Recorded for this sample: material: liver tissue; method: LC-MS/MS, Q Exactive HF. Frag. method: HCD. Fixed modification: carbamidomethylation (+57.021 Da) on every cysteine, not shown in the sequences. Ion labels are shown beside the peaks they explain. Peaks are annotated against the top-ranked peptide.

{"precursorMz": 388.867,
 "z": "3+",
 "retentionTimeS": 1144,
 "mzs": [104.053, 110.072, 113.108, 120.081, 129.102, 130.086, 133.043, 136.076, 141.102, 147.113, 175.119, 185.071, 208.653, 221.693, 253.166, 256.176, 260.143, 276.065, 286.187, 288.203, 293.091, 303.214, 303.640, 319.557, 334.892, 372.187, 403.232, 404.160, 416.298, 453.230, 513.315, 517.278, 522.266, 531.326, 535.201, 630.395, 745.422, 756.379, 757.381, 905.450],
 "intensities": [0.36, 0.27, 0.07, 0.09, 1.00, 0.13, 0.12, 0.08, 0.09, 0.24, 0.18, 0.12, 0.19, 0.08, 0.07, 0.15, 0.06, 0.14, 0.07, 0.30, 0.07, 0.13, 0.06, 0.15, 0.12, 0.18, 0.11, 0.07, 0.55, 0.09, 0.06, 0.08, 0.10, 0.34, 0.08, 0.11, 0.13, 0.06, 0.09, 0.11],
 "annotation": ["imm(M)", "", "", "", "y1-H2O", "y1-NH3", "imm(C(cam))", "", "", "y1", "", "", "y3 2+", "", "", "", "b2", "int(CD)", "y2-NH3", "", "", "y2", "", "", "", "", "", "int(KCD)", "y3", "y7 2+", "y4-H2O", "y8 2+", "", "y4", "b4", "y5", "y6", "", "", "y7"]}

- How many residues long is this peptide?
  Peptide length = 9 residues.

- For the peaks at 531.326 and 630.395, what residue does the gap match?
  The observed gap, 99.069, agrees with the residue mass of valine (V), 99.068.

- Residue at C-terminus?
  Lysine, written K.

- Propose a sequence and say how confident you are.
  MKCDVDIRK
Match probability: 99%

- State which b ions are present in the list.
  b2 and b4.

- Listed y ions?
  y1, y2, y3, y4, y5, y6, y7 and y8.